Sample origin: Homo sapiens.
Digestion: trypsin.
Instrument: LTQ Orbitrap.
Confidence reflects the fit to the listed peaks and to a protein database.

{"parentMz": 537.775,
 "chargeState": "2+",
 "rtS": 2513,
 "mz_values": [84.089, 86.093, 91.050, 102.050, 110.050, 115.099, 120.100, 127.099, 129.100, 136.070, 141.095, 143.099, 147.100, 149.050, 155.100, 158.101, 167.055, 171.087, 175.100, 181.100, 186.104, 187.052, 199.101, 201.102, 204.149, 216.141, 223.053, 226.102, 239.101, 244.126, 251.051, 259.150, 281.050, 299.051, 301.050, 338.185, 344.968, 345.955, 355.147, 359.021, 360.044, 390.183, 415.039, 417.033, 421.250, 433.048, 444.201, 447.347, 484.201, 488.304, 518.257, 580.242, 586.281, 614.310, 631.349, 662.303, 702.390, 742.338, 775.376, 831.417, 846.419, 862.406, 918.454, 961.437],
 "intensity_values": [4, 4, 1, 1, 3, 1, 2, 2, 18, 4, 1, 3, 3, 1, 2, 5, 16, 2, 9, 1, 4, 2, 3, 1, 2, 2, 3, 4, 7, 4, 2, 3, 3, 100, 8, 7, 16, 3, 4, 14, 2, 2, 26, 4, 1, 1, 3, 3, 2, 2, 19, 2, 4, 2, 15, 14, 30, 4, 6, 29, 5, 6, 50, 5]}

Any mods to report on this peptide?
Yes. To be listed: carbamidomethylation on the N-terminus.

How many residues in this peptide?
A total of 10 residues.

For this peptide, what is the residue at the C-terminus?
Arginine, symbol R.

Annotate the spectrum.
y5+ = 518.257 | y6+ +L = 631.349 | y7+ +A = 702.390 | y8+ +E = 831.417 | y9+ +S = 918.454 | b2+ +(cam)-VS = 244.126 | b4+ +EA = 444.201 | b6+ +LG = 614.310 | a1+ = 129.100 | imm L/I = 86.093

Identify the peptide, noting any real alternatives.
(cam)-VSEALGQGTR
Confidence in the match: 90%

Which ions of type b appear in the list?
b2, b4 and b6.

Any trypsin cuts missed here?
Count: 0.

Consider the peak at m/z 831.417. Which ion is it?
It is y8+ at m/z 831.417: the last 8 residues (EALGQGTR), charge 1+.